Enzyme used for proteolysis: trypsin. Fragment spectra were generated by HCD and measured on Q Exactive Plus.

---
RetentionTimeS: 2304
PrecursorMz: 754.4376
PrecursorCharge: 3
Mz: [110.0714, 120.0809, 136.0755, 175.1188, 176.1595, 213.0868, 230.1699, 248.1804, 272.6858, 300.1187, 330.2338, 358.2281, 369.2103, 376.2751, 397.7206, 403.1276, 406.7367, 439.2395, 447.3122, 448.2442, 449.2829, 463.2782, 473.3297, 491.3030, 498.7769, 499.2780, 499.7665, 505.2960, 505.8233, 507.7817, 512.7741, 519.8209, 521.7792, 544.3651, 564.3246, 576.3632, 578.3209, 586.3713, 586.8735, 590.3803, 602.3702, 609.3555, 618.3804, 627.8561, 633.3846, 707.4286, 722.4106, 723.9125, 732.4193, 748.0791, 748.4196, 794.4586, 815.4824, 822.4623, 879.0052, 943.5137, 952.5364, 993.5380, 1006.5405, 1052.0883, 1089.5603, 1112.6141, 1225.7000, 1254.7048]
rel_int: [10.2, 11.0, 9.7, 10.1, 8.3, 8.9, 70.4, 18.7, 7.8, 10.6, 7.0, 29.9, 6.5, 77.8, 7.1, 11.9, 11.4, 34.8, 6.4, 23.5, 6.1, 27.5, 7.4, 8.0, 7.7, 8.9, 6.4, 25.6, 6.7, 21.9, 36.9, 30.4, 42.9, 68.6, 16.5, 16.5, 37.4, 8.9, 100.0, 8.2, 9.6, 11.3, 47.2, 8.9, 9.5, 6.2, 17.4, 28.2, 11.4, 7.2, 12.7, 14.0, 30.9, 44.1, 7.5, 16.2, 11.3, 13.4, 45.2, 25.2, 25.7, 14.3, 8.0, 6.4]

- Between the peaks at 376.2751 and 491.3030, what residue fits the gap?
  Difference 115.0279, in line with aspartate (D) (residue mass 115.0269).

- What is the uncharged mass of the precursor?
  2260.291 Da [(m/z − 1.00728) × 3].

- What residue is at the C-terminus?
  Residue: lysine (K).

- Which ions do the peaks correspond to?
  y6^2+ at 586.8735; y1 at 376.2751; whole tag at 230.1699; b3 at 618.3804; y10^2+ at 822.4623; y5 at 815.4824; b1 at 358.2281; b8^2+ at 723.9125; b7 at 1089.5603; b2 at 505.2960; b12^2+ at 943.5137; y12^2+ at 952.5364; F immonium at 120.0809; y2 at 491.3030; y11^2+ at 879.0052; a1 at 330.2338

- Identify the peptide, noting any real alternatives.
  (tmt)-QFLPQMDK(tmt)PQVDK(tmt)
How sure: firm
Not ruled out: none found

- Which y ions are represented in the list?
  y1, y2, y5, y6, y10, y11 and y12.

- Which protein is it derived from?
  UvrABC system protein A (uvrA, A0ABX6NF69), residues 65 to 77 (shared; other genes: 1).

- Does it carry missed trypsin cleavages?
  Zero.